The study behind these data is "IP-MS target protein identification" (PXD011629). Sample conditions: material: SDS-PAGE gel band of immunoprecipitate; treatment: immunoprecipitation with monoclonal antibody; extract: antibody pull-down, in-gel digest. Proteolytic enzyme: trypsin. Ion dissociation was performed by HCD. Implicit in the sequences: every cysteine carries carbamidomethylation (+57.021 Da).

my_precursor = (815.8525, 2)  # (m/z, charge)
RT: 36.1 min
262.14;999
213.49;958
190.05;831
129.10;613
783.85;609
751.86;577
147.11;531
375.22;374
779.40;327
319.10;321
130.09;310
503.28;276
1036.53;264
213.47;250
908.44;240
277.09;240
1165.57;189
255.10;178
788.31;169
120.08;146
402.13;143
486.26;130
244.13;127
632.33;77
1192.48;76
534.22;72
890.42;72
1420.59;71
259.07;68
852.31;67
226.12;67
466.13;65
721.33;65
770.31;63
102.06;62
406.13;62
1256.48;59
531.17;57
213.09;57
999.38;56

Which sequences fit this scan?
[Acetyl]-M[Oxidation]EM[Oxidation]EKEFEQIDK
Probability: 0.99

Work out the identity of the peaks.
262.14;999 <y2>
213.49;958 <unknown>
190.05;831 <b1>
129.10;613 <y1-H2O>
783.85;609 <p-CH4SO++>
751.86;577 <unknown>
147.11;531 <y1>
375.22;374 <y3>
779.40;327 <y6>
319.10;321 <b2>
130.09;310 <y1-NH3>
503.28;276 <y4>
1036.53;264 <y8>
213.47;250 <unknown>
908.44;240 <y7>
277.09;240 <internal EM[Oxidation]>
1165.57;189 <y9>
255.10;178 <b2-CH4SO>
788.31;169 <b6-CH4SO>
120.08;146 <immonium F>
402.13;143 <b3-CH4SO>
486.26;130 <y4-NH3>
244.13;127 <y2-H2O>
632.33;77 <y5>
1192.48;76 <b9-CH4SO>
534.22;72 <internal EM[Oxidation]EK>
890.42;72 <y7-H2O>
1420.59;71 <b11-CH4SO>
259.07;68 <internal EM[Oxidation]-H2O>
852.31;67 <b6>
226.12;67 <unknown>
466.13;65 <b3>
721.33;65 <y11++>
770.31;63 <unknown>
102.06;62 <immonium E>
406.13;62 <internal EM[Oxidation]E>
1256.48;59 <b9>
531.17;57 <b4-CH4SO>
213.09;57 <unknown>
999.38;56 <b7>

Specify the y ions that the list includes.
y1, y2, y3, y4, y5, y6, y7, y8, y9 and y11.

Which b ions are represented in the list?
b1, b2, b3, b6, b7 and b9.